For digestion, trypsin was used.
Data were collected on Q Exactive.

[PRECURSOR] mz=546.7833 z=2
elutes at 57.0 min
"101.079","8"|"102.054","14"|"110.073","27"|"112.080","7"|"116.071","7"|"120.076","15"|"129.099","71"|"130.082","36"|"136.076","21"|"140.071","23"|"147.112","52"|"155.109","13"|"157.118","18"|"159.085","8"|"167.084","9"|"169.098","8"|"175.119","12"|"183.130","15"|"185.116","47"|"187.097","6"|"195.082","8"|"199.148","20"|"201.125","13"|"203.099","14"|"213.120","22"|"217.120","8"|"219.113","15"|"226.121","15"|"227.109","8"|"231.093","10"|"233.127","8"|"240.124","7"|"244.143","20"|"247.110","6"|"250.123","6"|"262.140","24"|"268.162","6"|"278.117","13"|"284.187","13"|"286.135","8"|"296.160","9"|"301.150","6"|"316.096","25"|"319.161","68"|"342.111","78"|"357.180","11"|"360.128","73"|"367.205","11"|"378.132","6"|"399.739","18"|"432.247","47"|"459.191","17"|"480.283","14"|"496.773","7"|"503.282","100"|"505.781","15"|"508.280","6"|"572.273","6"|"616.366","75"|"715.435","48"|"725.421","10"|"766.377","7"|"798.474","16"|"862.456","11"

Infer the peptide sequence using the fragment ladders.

The precursor has m/z 546.7833 and charge 2+, which gives a neutral mass of 1091.552 Da.

y series, reading in from the C-terminus, initial value water plus a proton (19.018):
y1 147.112: +128.094 = K
y2 262.140: +115.028 = D
y3 319.161: +57.021 = G
y4 432.247: +113.086 = L/I
y5 503.282: +71.035 = A
y6 616.366: +113.084 = L/I
y7 715.435: +99.069 = V
Difference between MH+ and the last y ion: 377.12 = a gap (residues unknown)

These steps get as far as [377.12]VLALGDK, leaving the gaps open. L = Leu or Ile.

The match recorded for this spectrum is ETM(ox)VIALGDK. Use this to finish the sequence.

The gap of 377.12 is ETM(ox), calculated 377.126.
The peptide's calculated mass is 1091.553 Da.

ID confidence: very strong, 99%
Peak assignments: 102.054 is a_1; 147.112 is y_1; 247.110 is int M(ox)V; 262.140 is y_2; 301.150 is y_3-18; 319.161 is y_3; 378.132 is b_3; 432.247 is y_4; 459.191 is b_4-18; 503.282 is y_5; 572.273 is b_5-18; 616.366 is y_6; 715.435 is y_7; 798.474 is y_8-64